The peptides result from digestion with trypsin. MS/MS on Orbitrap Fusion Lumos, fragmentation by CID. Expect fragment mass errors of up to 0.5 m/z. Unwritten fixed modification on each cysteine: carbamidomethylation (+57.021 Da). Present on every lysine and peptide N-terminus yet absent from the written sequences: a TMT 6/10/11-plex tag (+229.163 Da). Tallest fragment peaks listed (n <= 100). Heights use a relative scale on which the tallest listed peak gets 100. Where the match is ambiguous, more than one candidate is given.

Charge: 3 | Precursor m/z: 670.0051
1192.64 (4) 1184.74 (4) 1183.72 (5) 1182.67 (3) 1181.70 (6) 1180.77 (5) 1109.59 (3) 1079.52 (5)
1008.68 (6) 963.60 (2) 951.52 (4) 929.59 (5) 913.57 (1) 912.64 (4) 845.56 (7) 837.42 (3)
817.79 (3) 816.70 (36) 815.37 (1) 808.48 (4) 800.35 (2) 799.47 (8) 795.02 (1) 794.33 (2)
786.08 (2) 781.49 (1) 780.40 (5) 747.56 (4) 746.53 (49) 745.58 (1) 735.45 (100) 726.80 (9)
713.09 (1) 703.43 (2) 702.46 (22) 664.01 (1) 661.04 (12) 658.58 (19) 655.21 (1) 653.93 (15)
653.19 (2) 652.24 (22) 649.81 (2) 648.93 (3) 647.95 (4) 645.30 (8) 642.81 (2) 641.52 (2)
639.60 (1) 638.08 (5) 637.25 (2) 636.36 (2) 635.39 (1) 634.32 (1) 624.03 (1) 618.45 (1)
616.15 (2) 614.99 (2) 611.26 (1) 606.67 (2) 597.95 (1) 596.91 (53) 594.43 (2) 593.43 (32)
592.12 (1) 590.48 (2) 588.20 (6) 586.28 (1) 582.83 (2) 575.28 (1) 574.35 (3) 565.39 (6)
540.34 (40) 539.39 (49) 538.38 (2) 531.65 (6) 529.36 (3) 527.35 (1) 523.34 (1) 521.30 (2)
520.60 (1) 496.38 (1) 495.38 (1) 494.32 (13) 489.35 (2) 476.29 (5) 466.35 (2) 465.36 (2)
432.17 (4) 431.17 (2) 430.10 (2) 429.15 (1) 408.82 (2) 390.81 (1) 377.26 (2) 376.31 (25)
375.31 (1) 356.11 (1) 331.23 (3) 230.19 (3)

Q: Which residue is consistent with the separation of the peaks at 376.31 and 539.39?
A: Measured gap 163.08 versus residue mass 163.06: a match to tyrosine (Y).

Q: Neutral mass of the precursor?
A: It is 2006.993 Da, since (m/z − 1.00728) × 3 gives that value.

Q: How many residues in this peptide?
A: 12 residues in total.

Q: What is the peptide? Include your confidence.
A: DFCQGNQLNYYK, high

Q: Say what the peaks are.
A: 376.31 is y1 | 539.39 is y2 | 702.46 is y3 | 408.82 is y4²⁺ | 929.59 is y5 | 465.36 is y5²⁺ | 529.36 is y6²⁺ | 652.24 is b3 | 780.40 is b4 | 837.42 is b5 | 951.52 is b6 | 476.29 is b6²⁺ | 1079.52 is b7 | 1192.64 is b8 | 596.91 is b8²⁺ | 653.93 is b9²⁺ | 735.45 is b10²⁺ | 799.47 is y4-NH3 | 912.64 is y5-NH3 | 645.30 is b9-H2O²⁺ or b9-NH3²⁺ | 726.80 is b10-H2O²⁺ or b10-NH3²⁺ | 816.70 is b11²⁺ or y4 | 377.26 is y1+i | 653.19 is b3+i | 703.43 is y3+i | 781.49 is b4+i | 800.35 is y4-NH3+i | 913.57 is y5-NH3+i